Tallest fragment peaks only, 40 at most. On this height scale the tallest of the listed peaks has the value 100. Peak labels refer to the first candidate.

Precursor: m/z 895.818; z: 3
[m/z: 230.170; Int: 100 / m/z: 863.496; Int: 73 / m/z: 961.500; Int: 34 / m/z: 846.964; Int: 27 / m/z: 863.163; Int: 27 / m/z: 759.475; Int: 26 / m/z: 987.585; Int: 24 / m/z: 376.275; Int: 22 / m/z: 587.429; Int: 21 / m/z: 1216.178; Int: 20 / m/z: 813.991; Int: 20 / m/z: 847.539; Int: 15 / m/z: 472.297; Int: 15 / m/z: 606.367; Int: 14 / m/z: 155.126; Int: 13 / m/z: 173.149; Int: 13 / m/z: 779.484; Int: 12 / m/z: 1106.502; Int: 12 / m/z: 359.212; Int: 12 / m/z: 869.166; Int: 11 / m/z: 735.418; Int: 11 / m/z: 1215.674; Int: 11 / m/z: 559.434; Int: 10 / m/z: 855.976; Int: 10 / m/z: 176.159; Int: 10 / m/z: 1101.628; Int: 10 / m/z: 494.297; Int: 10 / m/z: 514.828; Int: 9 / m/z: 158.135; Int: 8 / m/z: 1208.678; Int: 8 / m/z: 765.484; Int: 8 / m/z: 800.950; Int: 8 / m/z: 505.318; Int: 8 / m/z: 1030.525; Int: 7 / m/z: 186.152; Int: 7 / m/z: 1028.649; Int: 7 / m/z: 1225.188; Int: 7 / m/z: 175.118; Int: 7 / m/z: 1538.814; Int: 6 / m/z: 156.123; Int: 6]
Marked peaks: 376.275: y1 | 505.318: y2 | 606.367: y3 | 961.500: y6 | 587.429: b1 | 759.475: b3 | 987.585: b5 | 494.297: b5^2 | 1101.628: b6 | 779.484: b8^2 | 1030.525: y7-H3PO4 | 800.950: y10-H3PO4^2 | 813.991: b9-H3PO4^2 | 559.434: a1 | 863.163: precursor-H3PO4^3 | 230.170: whole tag | 863.496: precursor-H3PO4^3 M+1
First choice: [+229.1629]-K[+229.1629]GDIDNVK[+229.1629]S[+79.9663]PEETEK[+229.1629]
P(correct): 0.90
Chemical formula: C102[13C]16H198N23[15N]4O40P; Calculated monoisotopic mass: 2684.4445 Da; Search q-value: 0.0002; Source protein: Nucleosome-remodeling factor subunit BPTF (BPTF, Q12830); Taxon: Homo sapiens

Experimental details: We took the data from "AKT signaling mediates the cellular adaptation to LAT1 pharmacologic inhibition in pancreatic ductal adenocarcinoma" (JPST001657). The sample is from Homo sapiens. The protein sample was treated with trypsin for digestion. MS/MS acquired on Q Exactive.